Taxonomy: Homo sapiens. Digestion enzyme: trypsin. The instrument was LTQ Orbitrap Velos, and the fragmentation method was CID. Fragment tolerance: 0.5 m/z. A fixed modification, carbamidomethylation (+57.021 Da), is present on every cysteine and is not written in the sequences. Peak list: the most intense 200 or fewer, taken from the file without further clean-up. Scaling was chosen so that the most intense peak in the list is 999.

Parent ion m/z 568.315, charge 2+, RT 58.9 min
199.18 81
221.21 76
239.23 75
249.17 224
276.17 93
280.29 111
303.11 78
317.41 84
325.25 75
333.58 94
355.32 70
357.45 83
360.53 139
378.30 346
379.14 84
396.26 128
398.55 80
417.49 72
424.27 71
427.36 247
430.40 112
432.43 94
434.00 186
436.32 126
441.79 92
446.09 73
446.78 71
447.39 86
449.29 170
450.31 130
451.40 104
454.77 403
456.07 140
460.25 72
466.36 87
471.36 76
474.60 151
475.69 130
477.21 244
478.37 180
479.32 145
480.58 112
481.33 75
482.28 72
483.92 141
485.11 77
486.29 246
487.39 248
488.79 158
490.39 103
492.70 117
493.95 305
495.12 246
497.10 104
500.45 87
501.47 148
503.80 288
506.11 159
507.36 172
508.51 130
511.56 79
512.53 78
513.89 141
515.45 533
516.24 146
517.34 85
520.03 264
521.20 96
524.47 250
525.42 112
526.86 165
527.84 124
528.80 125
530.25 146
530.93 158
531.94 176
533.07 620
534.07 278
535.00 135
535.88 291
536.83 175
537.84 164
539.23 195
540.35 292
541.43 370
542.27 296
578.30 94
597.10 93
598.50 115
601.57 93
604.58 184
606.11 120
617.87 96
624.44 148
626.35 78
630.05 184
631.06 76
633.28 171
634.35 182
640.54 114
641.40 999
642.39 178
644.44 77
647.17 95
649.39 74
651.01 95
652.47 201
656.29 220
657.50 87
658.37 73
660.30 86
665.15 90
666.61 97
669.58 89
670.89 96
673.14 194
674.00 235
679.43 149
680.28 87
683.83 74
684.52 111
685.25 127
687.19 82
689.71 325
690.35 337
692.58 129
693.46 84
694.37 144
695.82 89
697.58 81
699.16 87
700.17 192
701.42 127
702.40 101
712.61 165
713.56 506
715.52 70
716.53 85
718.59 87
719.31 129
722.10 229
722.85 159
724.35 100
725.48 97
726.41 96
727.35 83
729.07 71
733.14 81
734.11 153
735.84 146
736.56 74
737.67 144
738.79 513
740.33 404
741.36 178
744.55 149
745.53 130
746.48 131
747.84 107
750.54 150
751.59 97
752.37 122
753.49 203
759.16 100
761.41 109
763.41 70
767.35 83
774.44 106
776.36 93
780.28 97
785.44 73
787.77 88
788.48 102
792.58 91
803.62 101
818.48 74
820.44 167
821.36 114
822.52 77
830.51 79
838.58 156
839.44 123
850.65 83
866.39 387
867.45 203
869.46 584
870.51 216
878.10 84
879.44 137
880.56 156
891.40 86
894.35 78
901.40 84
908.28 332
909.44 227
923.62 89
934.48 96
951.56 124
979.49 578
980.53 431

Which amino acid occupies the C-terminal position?
Arginine, written R.

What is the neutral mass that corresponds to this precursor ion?
1134.615 Da, from (m/z − 1.00728) × 2.

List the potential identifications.
#1 EHEVTIFVR(+6) 99%

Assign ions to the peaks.
280.29 y_2 | 396.26 b_3 | 427.36 y_3 | 540.35 y_4 | 641.40 y_5 | 642.39 y_5 isotope | 740.33 y_6 | 741.36 y_6 isotope | 869.46 y_7 | 870.51 y_7 isotope

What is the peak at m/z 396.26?
The annotation at m/z 396.26 is b_3, which stands for the first 3 residues (EHE), charge 1+.